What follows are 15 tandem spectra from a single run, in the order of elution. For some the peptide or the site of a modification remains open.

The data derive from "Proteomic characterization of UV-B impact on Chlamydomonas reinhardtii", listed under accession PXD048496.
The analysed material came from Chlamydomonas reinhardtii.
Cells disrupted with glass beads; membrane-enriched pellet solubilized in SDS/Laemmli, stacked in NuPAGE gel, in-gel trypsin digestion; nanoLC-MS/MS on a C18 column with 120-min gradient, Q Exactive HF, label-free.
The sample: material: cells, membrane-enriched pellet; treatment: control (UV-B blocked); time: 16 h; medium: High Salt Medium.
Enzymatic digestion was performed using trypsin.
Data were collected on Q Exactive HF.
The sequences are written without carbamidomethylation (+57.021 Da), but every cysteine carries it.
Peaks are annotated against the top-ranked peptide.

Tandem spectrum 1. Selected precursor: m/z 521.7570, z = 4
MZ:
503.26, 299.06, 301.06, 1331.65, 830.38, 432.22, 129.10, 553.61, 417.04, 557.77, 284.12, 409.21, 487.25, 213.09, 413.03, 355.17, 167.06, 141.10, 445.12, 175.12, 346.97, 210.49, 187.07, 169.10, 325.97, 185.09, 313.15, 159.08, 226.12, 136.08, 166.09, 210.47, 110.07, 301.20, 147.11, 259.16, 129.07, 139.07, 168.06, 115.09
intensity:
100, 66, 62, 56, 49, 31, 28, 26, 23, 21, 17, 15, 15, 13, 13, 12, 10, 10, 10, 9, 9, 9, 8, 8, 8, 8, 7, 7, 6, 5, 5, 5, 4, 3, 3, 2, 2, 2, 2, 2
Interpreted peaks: y1 (175.12), y4 (432.22), y5 (503.26), y8 2+ (409.21), y14 3+ (487.25), y17 3+ (553.61), b2 (169.10), b3 (284.12), a2 (141.10)
Candidate sequences:
  APDAAGAAKAEQADADKAGAER, probability 0.90
Formula: C84H138N28O34
Precursor mass error: +2.8 ppm
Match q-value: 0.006
Protein match: Uncharacterized protein (CHLRE_16g688800v5, A8JBA3)
Protein positions: 59-80

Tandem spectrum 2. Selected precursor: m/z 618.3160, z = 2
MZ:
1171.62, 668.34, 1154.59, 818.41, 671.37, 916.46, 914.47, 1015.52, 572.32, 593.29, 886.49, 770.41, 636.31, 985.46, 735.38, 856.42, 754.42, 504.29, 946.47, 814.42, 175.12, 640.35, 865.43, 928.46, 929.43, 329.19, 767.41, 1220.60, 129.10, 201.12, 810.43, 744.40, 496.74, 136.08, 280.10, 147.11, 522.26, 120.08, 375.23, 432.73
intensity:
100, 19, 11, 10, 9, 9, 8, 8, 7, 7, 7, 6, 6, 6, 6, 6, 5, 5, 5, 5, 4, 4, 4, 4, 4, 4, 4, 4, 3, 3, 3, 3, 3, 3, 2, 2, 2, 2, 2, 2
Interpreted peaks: y1 (175.12), b6 (668.34), b7 (767.41), b8 (914.47), y4-CH4SO (504.29), y8-CH4SO (916.46), y9-CH4SO (1015.52), immonium F (120.08)
Candidate sequences:
  RVPEADVFM(+15.99)R, probability 0.90
Formula: C53H86N16O16S
Precursor mass error: +3.7 ppm
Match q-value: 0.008

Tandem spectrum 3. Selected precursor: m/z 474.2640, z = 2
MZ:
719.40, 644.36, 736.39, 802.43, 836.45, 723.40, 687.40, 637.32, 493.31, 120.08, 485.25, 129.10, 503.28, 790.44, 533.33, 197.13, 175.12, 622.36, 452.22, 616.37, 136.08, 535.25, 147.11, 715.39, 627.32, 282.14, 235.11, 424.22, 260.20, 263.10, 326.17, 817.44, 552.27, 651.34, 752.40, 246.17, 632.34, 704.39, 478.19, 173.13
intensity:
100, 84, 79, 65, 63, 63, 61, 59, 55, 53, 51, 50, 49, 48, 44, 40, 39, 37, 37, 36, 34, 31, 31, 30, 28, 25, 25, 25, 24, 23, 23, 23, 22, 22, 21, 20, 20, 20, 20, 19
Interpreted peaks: y1 (147.11), y4 (493.31), y5 (622.36), y6 (723.40), b3 (326.17), y1-H2O (129.10), a2 (197.13), immonium F (120.08)
Candidate sequences:
  (-17.03)-QITEAFKK, probability 0.99
Formula: C44H70N10O13
Precursor mass error: +1.1 ppm
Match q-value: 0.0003
Protein match: Galactokinase (CHLRE_17g732300v5, A0A2K3CR25)
Protein positions: 38-45

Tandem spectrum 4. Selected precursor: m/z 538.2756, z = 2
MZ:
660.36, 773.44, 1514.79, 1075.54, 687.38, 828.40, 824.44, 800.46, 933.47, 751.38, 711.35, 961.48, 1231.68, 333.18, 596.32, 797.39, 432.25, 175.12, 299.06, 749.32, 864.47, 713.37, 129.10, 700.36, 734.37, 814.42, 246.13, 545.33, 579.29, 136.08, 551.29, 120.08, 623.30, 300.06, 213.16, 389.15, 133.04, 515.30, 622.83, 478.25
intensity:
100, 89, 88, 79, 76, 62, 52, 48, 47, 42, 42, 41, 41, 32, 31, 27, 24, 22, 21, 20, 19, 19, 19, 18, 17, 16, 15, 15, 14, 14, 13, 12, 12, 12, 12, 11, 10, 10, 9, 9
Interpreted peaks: y3 (333.18), y4 (432.25), y5 (545.33), y6 (660.36), y7 (773.44), y8 (933.47), y1-H2O (129.10), precursor (1075.54), int. CLD (389.15), immonium C(cam) (133.04)
Candidate sequences:
  AACLDLVGEK, probability 0.99
Formula: C45H78N12O16S
Precursor mass error: -1.2 ppm
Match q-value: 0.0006
Protein match: non-specific serine/threonine protein kinase (CHLRE_05g232750v5, Q6UPR2)
Protein positions: 462-471

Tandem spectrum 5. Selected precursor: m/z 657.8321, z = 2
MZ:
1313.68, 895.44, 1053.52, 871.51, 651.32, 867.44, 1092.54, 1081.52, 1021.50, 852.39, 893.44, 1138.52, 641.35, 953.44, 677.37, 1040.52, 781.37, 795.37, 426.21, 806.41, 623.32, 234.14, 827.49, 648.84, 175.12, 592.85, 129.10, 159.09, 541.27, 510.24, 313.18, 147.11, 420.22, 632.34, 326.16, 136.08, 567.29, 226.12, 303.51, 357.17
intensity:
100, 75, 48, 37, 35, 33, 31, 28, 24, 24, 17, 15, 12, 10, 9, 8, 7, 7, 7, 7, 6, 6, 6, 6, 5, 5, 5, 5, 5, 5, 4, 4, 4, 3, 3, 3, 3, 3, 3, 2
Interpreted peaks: y1 (147.11), y2 (234.14), y3 (420.22), y4 (567.29), b4 (426.21), b6 (651.32), b6 2+ (326.16), b8 (895.44), b9 (1081.52), y1-H2O (129.10), a6 (623.32), a8 (867.44), a9 (1053.52), immonium W (159.09)
Candidate sequences:
  (-17.03)-QSARPQPFWSK, probability 0.99
Formula: C61H87N17O16
Precursor mass error: -1.5 ppm
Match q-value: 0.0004
Protein match: Uncharacterized protein (CHLRE_12g499350v5, A8JGI1)
Protein positions: 157-167

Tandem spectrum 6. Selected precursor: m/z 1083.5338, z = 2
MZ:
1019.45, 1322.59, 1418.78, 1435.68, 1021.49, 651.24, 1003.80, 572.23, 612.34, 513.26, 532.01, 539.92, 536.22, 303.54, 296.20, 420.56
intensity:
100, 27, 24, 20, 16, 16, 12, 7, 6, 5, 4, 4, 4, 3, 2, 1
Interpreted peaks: y4 (536.22), y5 (651.24), y9 (1019.45), y12 (1322.59), y13 (1435.68), b3-H2O (296.20), b7-H2O (612.34)
Candidate sequences:
  VTLSATGTITTTPATVDDCNK, probability 0.90
Formula: C89H152N24O36S
Precursor mass error: +0.4 ppm
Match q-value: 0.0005

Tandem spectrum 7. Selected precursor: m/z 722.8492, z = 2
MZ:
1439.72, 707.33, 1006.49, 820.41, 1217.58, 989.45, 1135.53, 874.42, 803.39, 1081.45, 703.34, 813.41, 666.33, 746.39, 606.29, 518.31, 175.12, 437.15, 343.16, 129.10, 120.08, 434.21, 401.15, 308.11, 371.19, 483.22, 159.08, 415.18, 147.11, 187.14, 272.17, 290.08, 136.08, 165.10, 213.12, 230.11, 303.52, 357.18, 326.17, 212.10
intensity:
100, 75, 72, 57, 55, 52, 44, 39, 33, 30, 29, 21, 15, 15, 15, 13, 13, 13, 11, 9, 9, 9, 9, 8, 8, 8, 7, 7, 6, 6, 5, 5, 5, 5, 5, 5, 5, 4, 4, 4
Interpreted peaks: y1 (175.12), y7 (803.39), y8 (874.42), y9 (989.45), y11 (1217.58), b4 (343.16), int. DIDA (415.18)
Candidate sequences:
  AGVDIDAGDELVDR, probability 0.90
Formula: C59H97N17O25
Precursor mass error: -0.2 ppm
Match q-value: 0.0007
Protein match: Phosphoribosylformylglycinamidine cyclo-ligase (CHLRE_07g318750v5, A8I6R4)
Protein positions: 56-69

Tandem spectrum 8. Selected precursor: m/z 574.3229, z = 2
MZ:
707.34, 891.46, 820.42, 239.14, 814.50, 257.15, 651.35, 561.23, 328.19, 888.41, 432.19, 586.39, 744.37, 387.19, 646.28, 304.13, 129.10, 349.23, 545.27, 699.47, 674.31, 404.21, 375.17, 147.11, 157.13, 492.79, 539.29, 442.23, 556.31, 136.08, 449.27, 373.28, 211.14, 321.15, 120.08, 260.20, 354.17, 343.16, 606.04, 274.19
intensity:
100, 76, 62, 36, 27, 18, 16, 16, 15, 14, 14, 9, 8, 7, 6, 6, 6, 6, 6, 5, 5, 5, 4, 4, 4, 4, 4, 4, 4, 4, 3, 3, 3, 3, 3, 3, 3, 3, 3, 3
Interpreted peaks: y1 (147.11), y2 (260.20), y3 (373.28), y5 (586.39), y6 (699.47), y7 (814.50), y1-H2O (129.10)
Candidate sequences:
  VSM(+15.99)DLNVLIK, probability 0.90
Formula: C50H90N12O16S
Precursor mass error: -0.5 ppm
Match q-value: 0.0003

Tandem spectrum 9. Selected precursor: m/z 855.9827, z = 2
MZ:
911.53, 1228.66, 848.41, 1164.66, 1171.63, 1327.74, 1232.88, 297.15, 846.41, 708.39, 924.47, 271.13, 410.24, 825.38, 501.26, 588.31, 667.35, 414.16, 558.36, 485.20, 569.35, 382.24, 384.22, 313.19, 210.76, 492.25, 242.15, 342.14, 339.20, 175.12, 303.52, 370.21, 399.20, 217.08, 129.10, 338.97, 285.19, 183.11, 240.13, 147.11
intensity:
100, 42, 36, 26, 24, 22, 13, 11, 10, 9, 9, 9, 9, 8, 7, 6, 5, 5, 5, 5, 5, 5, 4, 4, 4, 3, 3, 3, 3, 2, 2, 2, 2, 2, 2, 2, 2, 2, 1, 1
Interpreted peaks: y1 (147.11), y6 (558.36), y10 (911.53), y12 (1171.63), y13 (1228.66), y14 (1327.74), b3 (242.15), b4 (313.19), b5 (384.22), y1-H2O (129.10), a4 (285.19), int. LPAG (339.20)
Candidate sequences:
  LAGAAVGM(+15.99)LPAGQAGLAVK, probability 0.90
Formula: C75H131N21O22S
Precursor mass error: +0.6 ppm
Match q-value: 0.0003
Protein match: Uncharacterized protein (CHLRE_02g142246v5, A0A2K3E4D9)
Protein positions: 10-28

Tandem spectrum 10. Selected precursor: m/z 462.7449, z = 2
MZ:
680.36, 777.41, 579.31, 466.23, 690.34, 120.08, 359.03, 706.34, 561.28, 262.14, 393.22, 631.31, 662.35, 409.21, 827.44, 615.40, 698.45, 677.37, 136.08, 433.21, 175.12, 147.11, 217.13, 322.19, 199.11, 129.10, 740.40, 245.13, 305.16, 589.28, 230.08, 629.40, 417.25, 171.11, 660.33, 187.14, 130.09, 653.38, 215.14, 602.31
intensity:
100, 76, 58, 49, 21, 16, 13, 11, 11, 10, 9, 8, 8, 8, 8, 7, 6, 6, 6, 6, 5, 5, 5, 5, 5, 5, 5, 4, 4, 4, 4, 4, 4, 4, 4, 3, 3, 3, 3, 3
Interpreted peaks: y1 (147.11), y2 (262.14), y3 (409.21), y4 (466.23), y5 (579.31), y6 (680.36), y7 (777.41), b2 (245.13), y1-H2O (129.10), y1-NH3 (130.09), y6-H2O (662.35), a2 (217.13), int. IG (171.11), int. TI-CO (187.14), int. PT (199.11), int. TI (215.14), int. IGFD (433.21), int. PTIGFD (631.31), immonium F (120.08)
Candidate sequences:
  FPTIGFDK, probability 0.99
Formula: C45H65N9O12
Precursor mass error: -0.0 ppm
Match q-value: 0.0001
Protein match: Serine hydroxymethyltransferase (shmt, Q8W4V3)
Protein positions: 506-513

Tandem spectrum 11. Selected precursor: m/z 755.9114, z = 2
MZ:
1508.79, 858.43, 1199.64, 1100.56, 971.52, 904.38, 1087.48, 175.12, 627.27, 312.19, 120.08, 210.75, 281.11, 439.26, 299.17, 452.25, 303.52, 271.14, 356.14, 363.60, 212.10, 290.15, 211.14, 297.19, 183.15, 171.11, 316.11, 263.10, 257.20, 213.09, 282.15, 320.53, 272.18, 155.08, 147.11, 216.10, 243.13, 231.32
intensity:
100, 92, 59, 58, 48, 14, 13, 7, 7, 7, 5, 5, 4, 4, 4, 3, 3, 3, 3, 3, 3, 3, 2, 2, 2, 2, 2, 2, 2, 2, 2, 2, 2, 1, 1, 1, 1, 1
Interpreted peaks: y1 (175.12), y2 (290.15), y8 (858.43), y9 (971.52), y10 (1100.56), y11 (1199.64), b3 (312.19), a2 (171.11), int. PL-CO (183.15), int. PL (211.14), int. EL (243.13), int. PLVE (439.26)
Candidate sequences:
  TPLVELPLGATEDR, probability 0.90
Formula: C66H111N17O23
Precursor mass error: +2.9 ppm
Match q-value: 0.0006
Protein match: Mg-protoporphyrin IX chelatase (CHLRE_12g510800v5, A8IKQ6)
Protein positions: 134-147

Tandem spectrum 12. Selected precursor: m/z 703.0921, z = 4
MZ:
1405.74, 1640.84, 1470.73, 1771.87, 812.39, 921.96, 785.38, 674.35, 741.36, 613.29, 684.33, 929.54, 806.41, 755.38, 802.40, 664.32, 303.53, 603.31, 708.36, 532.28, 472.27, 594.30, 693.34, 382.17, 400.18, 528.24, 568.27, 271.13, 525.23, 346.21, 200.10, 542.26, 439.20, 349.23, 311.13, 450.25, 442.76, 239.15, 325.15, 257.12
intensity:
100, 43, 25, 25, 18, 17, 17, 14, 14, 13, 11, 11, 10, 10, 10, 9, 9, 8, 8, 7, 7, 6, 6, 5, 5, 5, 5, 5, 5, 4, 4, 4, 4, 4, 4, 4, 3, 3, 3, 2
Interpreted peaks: y4 (346.21), y6 (532.28), y7 (603.31), y8 (674.35), y9 (802.40), b6 (542.26), b7 (613.29), b8 (684.33), b9 (755.38), b10 (812.39), y9-NH3 (785.38), b4-H2O (325.15), b6-NH3 (525.23), int. AAG (200.10), int. AAN (257.12), int. AEAQ (400.18)
Candidate sequences:
  AAEAQAAAAGAAEQAQAAAANAQQAAADAAGK, probability 0.90
Formula: C113H185N39O45
Precursor mass error: +0.2 ppm
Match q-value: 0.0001
Protein match: ADP-ribosylglycohydrolase (CHLRE_11g477950v5, A0A2K3D8I0)
Protein positions: 511-542

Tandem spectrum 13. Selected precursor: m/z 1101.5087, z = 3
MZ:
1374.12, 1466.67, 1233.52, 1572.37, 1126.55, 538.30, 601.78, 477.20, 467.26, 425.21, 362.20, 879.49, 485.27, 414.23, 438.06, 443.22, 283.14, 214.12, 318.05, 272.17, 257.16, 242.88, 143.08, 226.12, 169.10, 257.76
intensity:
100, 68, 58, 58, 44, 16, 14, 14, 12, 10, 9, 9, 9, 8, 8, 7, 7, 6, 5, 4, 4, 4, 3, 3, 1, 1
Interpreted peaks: y3 (362.20), y10 (1126.55), y13 (1466.67), y24 2+ (1374.12), b2 (143.08), b3 (214.12), b6 (443.22), y2-H2O (257.16), b6-H2O (425.21), b7-H2O (538.30), int. PA (169.10), int. PQ (226.12), int. PAN (283.14)
Candidate sequences:
  AAAATGLPANPDFNDWSHPQDGFGEFQVSQK, probability 0.60

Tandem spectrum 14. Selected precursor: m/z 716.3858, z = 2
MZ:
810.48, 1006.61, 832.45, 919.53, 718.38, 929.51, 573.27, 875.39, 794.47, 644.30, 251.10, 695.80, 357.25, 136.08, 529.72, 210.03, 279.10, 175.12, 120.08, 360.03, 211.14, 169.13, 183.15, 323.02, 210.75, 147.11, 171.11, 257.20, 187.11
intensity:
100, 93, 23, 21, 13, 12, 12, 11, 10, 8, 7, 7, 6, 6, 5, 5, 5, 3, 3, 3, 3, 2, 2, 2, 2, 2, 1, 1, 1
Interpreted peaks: y1 (175.12), y8 (810.48), y10 (1006.61), b2 (279.10), a2 (251.10), int. GL (171.11), int. PL-CO (183.15), int. PL (211.14), immonium F (120.08), immonium Y (136.08)
Candidate sequences:
  DYFPVPPLSAGLR, probability 0.90
Formula: C68H102N16O18
Precursor mass error: +0.9 ppm
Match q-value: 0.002
Protein match: Fungal lipase-type domain-containing protein (CHLRE_11g480250v5, A0A2K3D8M6)
Protein positions: 434-446

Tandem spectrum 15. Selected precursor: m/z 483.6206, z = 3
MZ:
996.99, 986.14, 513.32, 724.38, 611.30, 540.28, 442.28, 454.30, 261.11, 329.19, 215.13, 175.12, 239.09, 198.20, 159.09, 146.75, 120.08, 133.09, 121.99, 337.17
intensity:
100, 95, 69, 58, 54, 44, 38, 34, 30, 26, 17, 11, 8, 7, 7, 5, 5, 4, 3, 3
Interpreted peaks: y1 (175.12), y3 (329.19), y4 (442.28), y5 (513.32), b7 (724.38), int. PELEAA (611.30)
Candidate sequences:
  IPELEAALVALGPR, probability 0.90
Formula: C66H113N17O19
Precursor mass error: +0.1 ppm
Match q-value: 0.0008
Protein match: 3-hydroxyisobutyryl-CoA hydrolase (CHLRE_06g278215v5, A8J8Y6)
Protein positions: 211-224